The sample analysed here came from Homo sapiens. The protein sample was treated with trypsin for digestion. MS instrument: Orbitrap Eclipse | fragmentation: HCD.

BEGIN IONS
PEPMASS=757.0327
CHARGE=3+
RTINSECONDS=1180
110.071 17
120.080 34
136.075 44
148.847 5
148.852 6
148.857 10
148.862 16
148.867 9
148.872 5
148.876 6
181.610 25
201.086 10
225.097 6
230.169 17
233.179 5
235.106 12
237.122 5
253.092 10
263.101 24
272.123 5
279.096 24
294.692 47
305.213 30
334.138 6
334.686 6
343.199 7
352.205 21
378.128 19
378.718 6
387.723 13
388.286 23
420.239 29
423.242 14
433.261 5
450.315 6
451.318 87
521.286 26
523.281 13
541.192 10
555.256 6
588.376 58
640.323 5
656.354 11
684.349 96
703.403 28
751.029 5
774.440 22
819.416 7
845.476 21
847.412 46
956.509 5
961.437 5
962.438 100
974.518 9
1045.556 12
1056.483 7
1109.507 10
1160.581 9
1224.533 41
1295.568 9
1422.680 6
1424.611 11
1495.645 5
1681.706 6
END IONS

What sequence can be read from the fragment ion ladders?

Precursor: m/z 757.0327; charge: 3+; neutral mass: 2268.076 Da.

With water plus a proton (19.018) as the starting point, the y ladder from the C-terminus reads:
y1 451.318: +432.300 = K(+304.21)
y2 588.376: +137.058 = H
y3 703.403: +115.027 = D
y4 774.440: +71.037 = A
y5 845.476: +71.036 = A
y6 974.518: +129.042 = E
y7 1045.556: +71.038 = A
y8 1160.581: +115.025 = D
y10 1422.680: +262.099 = possibly D + F, or M + M (order not shown)
From the final y ion to the full peptide (MH+): 846.40 = an unread stretch

b series, read from the N-terminus, starting from a proton (1.007):
b1 420.239: +419.232 = D with the terminal +304.21
b2 521.286: +101.047 = T
b3 684.349: +163.063 = Y
b4 847.412: +163.063 = Y
b5 962.438: +115.026 = D
b6 1109.507: +147.069 = F
b7 1224.533: +115.026 = D
b8 1295.568: +71.035 = A
b9 1424.611: +129.043 = E
b10 1495.645: +71.034 = A
b 1681.706: +186.061 = possibly W, or A + D, or E + G (order not shown)
Remaining mass between the last b ion and MH+ - H2O: 569.37 = possibly H + K(+304.21) (order not shown)

The peptide in the match is [TMTpro]-DTYYDFDAEAADHK[TMTpro], at 2268.083 Da by calculation.

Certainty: almost certain
Peak labels: 451.318 y1+, 588.376 y2+, 294.692 y2++, 703.403 y3+, 352.205 y3++, 774.440 y4+, 387.723 y4++, 845.476 y5+, 423.242 y5++, 974.518 y6+, 1045.556 y7+, 523.281 y7++, 1160.581 y8+, 1422.680 y10+, 420.239 b1+, 521.286 b2+, 684.349 b3+, 847.412 b4+, 962.438 b5+, 1109.507 b6+, 1224.533 b7+, 1295.568 b8+, 1424.611 b9+, 1495.645 b10+, 1681.706 b12+, 343.199 y3-H2O++, 378.718 y4-H2O++, 956.509 y6-H2O+, 656.354 a3+, 819.416 a4+, 751.029 precursor-H2O+++, 201.086 int. AE, 225.097 int. DH-CO, 235.106 int. DF-CO, 253.092 int. DH, 263.101 int. DF, 272.123 int. AEA, 279.096 int. YD, 334.138 int. FDA, 378.128 int. DFD, 541.192 int. YDFD, 110.071 immonium H, 120.080 immonium F, 136.075 immonium Y, 305.213 whole tag